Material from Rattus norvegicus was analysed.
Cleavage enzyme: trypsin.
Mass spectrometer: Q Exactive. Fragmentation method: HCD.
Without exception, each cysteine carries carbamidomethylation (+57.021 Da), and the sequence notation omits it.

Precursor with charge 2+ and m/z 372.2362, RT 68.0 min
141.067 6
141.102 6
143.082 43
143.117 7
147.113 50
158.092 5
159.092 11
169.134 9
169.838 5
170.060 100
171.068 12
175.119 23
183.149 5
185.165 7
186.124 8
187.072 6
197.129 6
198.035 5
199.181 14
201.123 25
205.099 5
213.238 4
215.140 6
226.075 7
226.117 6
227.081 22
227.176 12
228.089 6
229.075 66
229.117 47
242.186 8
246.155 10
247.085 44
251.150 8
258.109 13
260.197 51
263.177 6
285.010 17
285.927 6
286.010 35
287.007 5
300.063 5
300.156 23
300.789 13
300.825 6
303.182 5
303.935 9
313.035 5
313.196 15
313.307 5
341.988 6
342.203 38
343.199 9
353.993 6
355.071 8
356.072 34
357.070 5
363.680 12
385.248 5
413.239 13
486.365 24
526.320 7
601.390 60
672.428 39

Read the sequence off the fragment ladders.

The precursor's neutral mass is 742.458 Da, given m/z 372.2362 and charge 2+.

Take water plus a proton (19.018) as the start and read the y series from the C-terminus:
y1 147.113: +128.095 = K
y2 260.197: +113.084 = L/I
y4 486.365: +226.168 = a gap consistent with L/I + L/I
y5 601.390: +115.025 = D
y6 672.428: +71.038 = A
Gap between the last y ion and the whole peptide (MH+): 71.04 = A

Reading from the N-terminal end, the b series starts at a proton (1.007):
b2 143.082: +142.075 = a gap consistent with A + A
b3 258.109: +115.027 = D

Combined: AAD<226.168>LK. These steps give only the mass of each gap. L is written for L/I.

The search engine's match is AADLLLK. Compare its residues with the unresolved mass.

- LL: calculated 226.168, observed 226.168
Whole peptide: calculated 742.459 Da, measured 742.458.

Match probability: 95%
Ions assigned: b2 at 143.082 | y1 at 147.113 | y2-H2O at 242.186 | b3 at 258.109 | y2 at 260.197 | internal ADL at 300.156 | internal DLL at 342.203 | internal ADLL at 413.239 | y4 at 486.365 | y5 at 601.390 | y6 at 672.428